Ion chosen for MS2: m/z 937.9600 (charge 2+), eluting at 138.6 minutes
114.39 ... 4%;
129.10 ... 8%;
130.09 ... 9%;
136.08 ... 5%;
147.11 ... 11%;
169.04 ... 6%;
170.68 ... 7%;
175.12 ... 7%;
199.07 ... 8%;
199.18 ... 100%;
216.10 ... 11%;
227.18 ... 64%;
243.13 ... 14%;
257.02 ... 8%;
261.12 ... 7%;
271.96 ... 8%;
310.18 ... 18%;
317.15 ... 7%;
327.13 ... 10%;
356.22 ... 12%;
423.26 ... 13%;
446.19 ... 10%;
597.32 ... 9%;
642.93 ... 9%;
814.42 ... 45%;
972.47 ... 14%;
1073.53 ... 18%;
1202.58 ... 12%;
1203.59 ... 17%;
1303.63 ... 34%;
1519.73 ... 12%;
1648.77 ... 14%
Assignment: IIESQ(deam)TETGTPYMLYK (firm)
Elemental formula: C84H131N17O29S
Precursor mass error: +1.9 ppm
Intensity explained: 73%
Bond coverage: 9 of 15
Protein: Ribonucleoside-diphosphate reductase large subunit (RRM1, P23921)
Measured neutral mass: 1873.905 Da
Fragment assignments:
114.39 ... 4% <?>;
129.10 ... 8% <y1-H2O>;
130.09 ... 9% <y1-NH3>;
136.08 ... 5% <imm. Y>;
147.11 ... 11% <y1>;
169.04 ... 6% <?>;
170.68 ... 7% <?>;
175.12 ... 7% <?>;
199.07 ... 8% <?>;
199.18 ... 100% <a2>;
216.10 ... 11% <?>;
227.18 ... 64% <b2>;
243.13 ... 14% <int. IE>;
257.02 ... 8% <?>;
261.12 ... 7% <int. PY>;
271.96 ... 8% <?>;
310.18 ... 18% <y2>;
317.15 ... 7% <?>;
327.13 ... 10% <?>;
356.22 ... 12% <b3>;
423.26 ... 13% <y3>;
446.19 ... 10% <?>;
597.32 ... 9% <?>;
642.93 ... 9% <?>;
814.42 ... 45% <y6>;
972.47 ... 14% <?>;
1073.53 ... 18% <y9>;
1202.58 ... 12% <y10>;
1203.59 ... 17% <y10 iso1>;
1303.63 ... 34% <y11>;
1519.73 ... 12% <?>;
1648.77 ... 14% <?>

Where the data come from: Sample species: Homo sapiens. Sample details: strain: HEK293T; material: cells; method: Q Exactive, data-dependent MS/MS. Fragmentation: HCD.